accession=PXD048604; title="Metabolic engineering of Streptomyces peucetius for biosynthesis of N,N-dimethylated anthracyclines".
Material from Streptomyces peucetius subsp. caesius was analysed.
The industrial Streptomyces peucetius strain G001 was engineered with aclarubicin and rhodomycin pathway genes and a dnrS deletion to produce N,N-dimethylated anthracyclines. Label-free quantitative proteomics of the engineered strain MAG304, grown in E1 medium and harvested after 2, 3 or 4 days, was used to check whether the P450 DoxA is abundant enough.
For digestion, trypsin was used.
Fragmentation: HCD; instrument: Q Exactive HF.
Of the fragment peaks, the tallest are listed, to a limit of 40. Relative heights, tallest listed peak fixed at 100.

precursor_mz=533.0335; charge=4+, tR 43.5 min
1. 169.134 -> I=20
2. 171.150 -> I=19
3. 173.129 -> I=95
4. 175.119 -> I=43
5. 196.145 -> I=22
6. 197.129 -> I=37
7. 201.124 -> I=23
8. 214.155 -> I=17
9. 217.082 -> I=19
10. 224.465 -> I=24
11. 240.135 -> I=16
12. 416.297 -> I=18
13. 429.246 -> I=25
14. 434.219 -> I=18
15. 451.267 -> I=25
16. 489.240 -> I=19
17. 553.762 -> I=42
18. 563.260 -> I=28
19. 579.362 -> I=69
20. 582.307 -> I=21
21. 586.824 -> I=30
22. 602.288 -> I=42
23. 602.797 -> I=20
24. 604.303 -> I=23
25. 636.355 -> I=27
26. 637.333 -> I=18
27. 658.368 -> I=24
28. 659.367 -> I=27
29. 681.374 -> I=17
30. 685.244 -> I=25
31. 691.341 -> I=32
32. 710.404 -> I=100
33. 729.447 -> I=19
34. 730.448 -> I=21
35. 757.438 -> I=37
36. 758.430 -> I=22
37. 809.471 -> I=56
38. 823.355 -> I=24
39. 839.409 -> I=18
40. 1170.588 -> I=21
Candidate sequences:
#1 QLVVSSEHDEPVVMYLRK - 60%
#2 something else - 40%
Precursor neutral mass: 2128.105 Da
Fragment ions:
1. 169.134 -> I=20 <?>
2. 171.150 -> I=19 <?>
3. 173.129 -> I=95 <?>
4. 175.119 -> I=43 <?>
5. 196.145 -> I=22 <?>
6. 197.129 -> I=37 <?>
7. 201.124 -> I=23 <?>
8. 214.155 -> I=17 <a2>
9. 217.082 -> I=19 <?>
10. 224.465 -> I=24 <?>
11. 240.135 -> I=16 <?>
12. 416.297 -> I=18 <y3>
13. 429.246 -> I=25 <?>
14. 434.219 -> I=18 <?>
15. 451.267 -> I=25 <?>
16. 489.240 -> I=19 <b9-H2O^2+>
17. 553.762 -> I=42 <b10-H2O^2+>
18. 563.260 -> I=28 <?>
19. 579.362 -> I=69 <y4>
20. 582.307 -> I=21 <?>
21. 586.824 -> I=30 <?>
22. 602.288 -> I=42 <b11-H2O^2+>
23. 602.797 -> I=20 <?>
24. 604.303 -> I=23 <?>
25. 636.355 -> I=27 <?>
26. 637.333 -> I=18 <?>
27. 658.368 -> I=24 <?>
28. 659.367 -> I=27 <?>
29. 681.374 -> I=17 <?>
30. 685.244 -> I=25 <?>
31. 691.341 -> I=32 <?>
32. 710.404 -> I=100 <y5>
33. 729.447 -> I=19 <?>
34. 730.448 -> I=21 <?>
35. 757.438 -> I=37 <?>
36. 758.430 -> I=22 <?>
37. 809.471 -> I=56 <y6>
38. 823.355 -> I=24 <?>
39. 839.409 -> I=18 <?>
40. 1170.588 -> I=21 <?>